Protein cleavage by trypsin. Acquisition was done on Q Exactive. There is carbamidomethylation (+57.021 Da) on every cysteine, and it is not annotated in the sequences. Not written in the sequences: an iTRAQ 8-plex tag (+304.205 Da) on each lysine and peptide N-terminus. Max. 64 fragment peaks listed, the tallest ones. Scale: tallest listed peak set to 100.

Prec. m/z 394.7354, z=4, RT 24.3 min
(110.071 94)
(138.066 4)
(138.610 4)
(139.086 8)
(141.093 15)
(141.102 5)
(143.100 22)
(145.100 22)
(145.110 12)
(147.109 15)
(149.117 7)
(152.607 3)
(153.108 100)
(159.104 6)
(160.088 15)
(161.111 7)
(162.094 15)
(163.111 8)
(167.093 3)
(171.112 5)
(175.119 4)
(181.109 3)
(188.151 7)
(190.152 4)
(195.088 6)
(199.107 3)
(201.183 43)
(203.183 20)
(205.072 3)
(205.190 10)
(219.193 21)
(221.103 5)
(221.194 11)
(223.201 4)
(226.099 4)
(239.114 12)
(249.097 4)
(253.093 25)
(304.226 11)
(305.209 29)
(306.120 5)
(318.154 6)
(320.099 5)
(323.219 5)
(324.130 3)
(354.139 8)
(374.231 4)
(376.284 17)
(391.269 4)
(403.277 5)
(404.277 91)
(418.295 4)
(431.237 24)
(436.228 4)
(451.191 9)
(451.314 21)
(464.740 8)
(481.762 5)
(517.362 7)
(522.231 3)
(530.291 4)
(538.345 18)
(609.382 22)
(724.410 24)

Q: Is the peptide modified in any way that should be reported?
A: No, there is none to report.

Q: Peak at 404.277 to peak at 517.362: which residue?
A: The observed gap, 113.085, agrees with the residue mass of leucine or isoleucine (L/I), 113.084.

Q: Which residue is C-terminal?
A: Lysine (K)

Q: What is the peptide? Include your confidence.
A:
* VLPTHDASK (0.99)

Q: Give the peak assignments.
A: 451.314: y1 | 538.345: y2 | 609.382: y3 | 724.410: y4 | 431.237: y5++ | 481.762: y6++ | 530.291: y7++ | 404.277: b1 | 517.362: b2 | 376.284: a1 | 324.130: internal HDA | 354.139: internal THD | 451.191: internal PTHD | 522.231: internal PTHDA | 110.071: imm H | 305.209: whole tag

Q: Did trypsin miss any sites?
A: Count: 0.

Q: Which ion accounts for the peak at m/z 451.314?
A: m/z 451.314 is due to y1, that is, the last residue (K), charge 1+.

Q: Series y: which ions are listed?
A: y1, y2, y3, y4, y5, y6 and y7.